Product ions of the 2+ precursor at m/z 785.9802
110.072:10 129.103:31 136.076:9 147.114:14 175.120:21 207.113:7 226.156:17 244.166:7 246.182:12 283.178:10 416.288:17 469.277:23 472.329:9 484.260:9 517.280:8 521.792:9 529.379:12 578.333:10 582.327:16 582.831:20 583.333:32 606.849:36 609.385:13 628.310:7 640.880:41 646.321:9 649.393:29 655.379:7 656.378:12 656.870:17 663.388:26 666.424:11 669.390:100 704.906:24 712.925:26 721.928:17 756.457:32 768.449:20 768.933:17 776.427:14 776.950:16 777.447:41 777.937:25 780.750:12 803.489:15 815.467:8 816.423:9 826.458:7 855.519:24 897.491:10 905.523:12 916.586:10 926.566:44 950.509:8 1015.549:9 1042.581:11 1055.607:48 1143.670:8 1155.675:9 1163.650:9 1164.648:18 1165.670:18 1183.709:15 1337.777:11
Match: KGIENLIHHIGIVK
Probability correct: 99%
Also possible: nothing close
Mods: none; Chemical formula: C72H123N21O18; Calculated monoisotopic mass: 1569.9355 Da; Mass error: +6.6 ppm; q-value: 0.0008; Specificity: one end was not made by the enzyme; Residues whose order the peaks leave open: G2-L6
Peak labels: 147.114: y(1) | 246.182: y(2) | 416.288: y(4) | 529.379: y(5) | 666.424: y(6) | 803.489: y(7) | 916.586: y(8) | 721.928: y(13)^2+ | 655.379: b(6) | 905.523: b(8) | 1042.581: b(9) | 521.792: b(9)^2+ | 1155.675: b(10) | 578.333: b(10)^2+ | 606.849: b(11)^2+ | 663.388: b(12)^2+ | 712.925: b(13)^2+ | 129.103: y(1)-18 | 649.393: y(6)-17 | 110.072: immonium H

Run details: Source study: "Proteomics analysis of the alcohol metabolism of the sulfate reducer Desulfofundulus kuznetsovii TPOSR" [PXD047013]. Sample: Desulfofundulus sp. TPOSR. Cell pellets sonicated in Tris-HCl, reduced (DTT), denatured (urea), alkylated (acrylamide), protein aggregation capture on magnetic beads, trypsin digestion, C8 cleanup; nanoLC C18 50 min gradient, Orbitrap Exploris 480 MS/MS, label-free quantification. Sample conditions: strain: TPOSR (DSM 110707); genome: GCF_011393055.1; material: cells; treatment: lactate (20 mM) as electron donor; time: mid-exponential phase. Proteins were cut into peptides with trypsin. Acquired on Orbitrap Exploris 480 with HCD.